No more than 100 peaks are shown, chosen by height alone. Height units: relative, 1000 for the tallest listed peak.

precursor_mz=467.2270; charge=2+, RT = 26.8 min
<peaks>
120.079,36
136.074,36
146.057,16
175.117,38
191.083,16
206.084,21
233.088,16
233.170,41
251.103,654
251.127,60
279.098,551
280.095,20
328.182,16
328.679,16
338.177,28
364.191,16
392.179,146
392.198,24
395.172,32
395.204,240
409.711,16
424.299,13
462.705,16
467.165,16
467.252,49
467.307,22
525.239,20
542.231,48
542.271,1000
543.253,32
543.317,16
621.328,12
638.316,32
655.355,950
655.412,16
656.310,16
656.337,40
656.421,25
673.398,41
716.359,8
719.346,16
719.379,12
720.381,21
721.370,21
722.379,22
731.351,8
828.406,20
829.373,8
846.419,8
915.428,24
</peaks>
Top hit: DYLFGYR
Estimated confidence: almost certain, 99%
Molecular formula: C45H60N10O12
Precursor mass error: +0.2 ppm
Explained intensity: 82%
Bonds covered: 6 of 6
Precursor neutral mass: 932.439 Da
Order not fixed by the main ion series: none
Explained peaks: 120.079 is imm. F, 136.074 is imm. Y, 175.117 is y1, 251.103 is a2, 279.098 is b2, 328.182 is y5++, 338.177 is y2, 364.191 is a3, 392.179 is b3, 395.204 is y3, 409.711 is y6++, 525.239 is y4-NH3, 542.271 is y4, 655.355 is y5

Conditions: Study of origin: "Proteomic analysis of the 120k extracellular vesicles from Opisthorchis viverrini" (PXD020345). Sample organism: Opisthorchis viverrini. Sample conditions: material: 120k extracellular vesicles from adult worm excretory/secretory products; medium: RPMI 1640 with 1% glucose; extract: intravesicular cargo proteins (sonication release); fraction: gel slice 5. The proteins had been digested by trypsin. Acquired on TripleTOF 6600.